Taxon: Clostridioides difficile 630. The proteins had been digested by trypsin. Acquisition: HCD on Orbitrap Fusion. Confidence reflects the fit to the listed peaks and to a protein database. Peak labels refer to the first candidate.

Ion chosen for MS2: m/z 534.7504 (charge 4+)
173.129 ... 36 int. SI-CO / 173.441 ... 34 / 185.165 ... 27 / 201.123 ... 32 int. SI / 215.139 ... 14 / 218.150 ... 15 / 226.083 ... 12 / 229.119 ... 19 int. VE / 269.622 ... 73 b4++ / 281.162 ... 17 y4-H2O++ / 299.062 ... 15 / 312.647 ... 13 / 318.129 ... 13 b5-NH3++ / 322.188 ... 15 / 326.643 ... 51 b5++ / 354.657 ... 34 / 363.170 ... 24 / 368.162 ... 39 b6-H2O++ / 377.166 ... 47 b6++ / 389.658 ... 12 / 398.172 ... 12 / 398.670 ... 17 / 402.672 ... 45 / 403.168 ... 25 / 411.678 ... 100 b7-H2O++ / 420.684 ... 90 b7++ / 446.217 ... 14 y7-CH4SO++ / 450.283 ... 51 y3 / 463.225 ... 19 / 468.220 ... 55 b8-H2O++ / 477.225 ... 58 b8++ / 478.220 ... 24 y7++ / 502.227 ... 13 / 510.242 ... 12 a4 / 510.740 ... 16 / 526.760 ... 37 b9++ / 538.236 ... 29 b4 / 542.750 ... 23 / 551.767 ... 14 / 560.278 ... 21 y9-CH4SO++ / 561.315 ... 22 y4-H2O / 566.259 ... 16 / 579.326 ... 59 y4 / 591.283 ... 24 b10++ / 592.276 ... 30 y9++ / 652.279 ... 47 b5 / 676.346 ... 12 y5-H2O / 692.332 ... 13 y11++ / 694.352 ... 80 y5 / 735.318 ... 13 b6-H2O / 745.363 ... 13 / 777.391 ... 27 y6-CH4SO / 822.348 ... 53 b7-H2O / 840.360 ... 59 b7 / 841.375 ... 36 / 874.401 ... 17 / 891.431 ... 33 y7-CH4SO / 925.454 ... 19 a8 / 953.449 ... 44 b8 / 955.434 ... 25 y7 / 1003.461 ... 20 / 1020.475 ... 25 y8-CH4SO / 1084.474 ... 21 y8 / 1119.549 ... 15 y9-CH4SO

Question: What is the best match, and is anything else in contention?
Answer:
* HREDNTSIVENM[Oxidation]DEFRK (0.99)

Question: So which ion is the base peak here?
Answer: The identity of the m/z 411.678 peak is b7-H2O++: the first 7 residues (HREDNTS), charge 2+ after loss of water.

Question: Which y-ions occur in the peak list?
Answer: y3, y4, y5, y7, y8, y9 and y11.

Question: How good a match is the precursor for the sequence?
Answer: A theoretical m/z of 534.7498 puts the error at +1.1 ppm.

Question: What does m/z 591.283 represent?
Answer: m/z 591.283 = b10++; the first 10 residues (HREDNTSIVE), charge 2+.